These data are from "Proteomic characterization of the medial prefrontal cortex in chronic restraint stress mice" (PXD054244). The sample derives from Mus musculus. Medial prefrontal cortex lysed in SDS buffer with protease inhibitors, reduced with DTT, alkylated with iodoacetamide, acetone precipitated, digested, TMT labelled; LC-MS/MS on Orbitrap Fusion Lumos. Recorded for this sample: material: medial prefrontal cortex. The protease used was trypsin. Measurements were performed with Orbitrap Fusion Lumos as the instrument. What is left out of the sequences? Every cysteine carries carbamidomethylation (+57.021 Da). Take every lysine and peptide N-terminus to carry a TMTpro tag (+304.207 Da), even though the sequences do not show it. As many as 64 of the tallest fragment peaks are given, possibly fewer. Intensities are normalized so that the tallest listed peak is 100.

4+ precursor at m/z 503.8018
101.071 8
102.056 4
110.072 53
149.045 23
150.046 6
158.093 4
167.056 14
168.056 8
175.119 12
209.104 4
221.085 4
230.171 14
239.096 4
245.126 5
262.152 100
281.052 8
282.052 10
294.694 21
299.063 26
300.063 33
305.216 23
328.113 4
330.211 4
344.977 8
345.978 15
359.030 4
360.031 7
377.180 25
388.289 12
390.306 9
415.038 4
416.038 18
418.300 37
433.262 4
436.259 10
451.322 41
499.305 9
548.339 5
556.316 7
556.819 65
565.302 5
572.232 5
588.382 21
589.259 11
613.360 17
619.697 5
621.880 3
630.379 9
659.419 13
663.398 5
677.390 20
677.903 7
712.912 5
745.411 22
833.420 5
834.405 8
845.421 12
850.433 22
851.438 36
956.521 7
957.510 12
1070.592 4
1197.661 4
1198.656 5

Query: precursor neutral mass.
The value is 2011.178 Da, the product of (m/z − 1.00728) and 4.

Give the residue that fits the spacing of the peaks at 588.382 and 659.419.
gap=71.037; residue=alanine (A); residue mass=71.037

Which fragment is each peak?
451.322 = y1 +K, 588.382 = y2 +H, 294.694 = y2++, 659.419 = y3 +A, 330.211 = y3++, 436.259 = b1 +M, 565.302 = b2 +E, 499.305 = b3++ +K, 556.819 = b4++ +D, 613.360 = b5++ +I, 677.390 = b6++ +Q, 712.912 = b7++ +A, 101.071 = Q immonium, 102.056 = E immonium, 110.072 = H immonium, 305.216 = whole tag

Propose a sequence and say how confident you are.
{"MEKDIQAHK": "confident"}

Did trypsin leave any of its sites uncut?
1 skipped, after K3.

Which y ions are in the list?
y1, y2 and y3.

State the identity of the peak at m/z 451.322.
m/z 451.322 is due to y1, that is, the last residue (K), charge 1+.